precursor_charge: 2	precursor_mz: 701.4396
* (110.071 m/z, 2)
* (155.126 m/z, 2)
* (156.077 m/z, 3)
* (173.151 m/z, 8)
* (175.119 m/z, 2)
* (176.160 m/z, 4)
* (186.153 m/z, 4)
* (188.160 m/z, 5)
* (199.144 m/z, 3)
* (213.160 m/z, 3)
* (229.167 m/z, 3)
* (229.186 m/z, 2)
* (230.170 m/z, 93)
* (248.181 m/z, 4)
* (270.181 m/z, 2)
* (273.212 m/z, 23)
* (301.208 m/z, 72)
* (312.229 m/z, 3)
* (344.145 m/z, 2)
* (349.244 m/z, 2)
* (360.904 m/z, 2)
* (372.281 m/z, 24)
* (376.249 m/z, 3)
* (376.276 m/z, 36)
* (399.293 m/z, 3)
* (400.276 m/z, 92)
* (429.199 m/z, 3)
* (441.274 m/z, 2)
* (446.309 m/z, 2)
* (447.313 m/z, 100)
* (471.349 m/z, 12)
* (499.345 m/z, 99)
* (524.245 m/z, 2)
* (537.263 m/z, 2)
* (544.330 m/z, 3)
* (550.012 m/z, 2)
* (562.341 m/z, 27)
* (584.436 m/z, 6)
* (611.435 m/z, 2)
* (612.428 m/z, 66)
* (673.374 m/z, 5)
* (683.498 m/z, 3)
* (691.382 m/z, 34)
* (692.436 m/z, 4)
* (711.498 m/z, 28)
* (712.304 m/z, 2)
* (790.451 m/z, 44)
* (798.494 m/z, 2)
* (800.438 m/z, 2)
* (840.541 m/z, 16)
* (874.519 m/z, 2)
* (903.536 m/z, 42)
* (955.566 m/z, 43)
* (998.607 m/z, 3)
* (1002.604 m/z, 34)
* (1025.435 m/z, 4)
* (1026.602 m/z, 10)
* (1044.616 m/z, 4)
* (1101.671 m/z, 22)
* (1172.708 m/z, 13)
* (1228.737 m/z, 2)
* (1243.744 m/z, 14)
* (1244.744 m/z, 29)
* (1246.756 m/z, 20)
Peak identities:
- 199.144: internal-VV
- 213.160: internal-VI
- 230.170: whole tag
- 273.212: a1
- 301.208: b1
- 312.229: internal-VVI
- 344.145: internal-VED
- 372.281: a2
- 376.276: y1
- 400.276: b2
- 441.274: internal-VIVE
- 447.313: y2
- 471.349: a3
- 499.345: b3
- 544.330: y3-H2O
- 562.341: y3
- 584.436: a4
- 612.428: b4
- 673.374: y4-H2O
- 683.498: a5
- 691.382: y4
- 692.436: prec-H2O 2+
- 711.498: b5
- 790.451: y5
- 840.541: b6
- 903.536: y6
- 955.566: b7
- 998.607: a8
- 1002.604: y7
- 1026.602: b8
- 1101.671: y8
Sequences that fit: {"(tmt)-AVVIVEDAK(tmt)": "99%"}
Modifications: a TMT 6/10/11-plex tag on the N-terminus and a TMT 6/10/11-plex tag on K9
Calculated monoisotopic mass: 1400.8645 Da
Precursor error: +0.1 ppm
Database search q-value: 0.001
Termini: one end was not made by the enzyme
Residues the ladder does not order: none

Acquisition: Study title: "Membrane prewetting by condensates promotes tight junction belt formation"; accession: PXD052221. Species sampled: Canis lupus familiaris. Sample conditions: strain: MDCK-II. The protease here was trypsin. Note that the instrument was Orbitrap Fusion Lumos.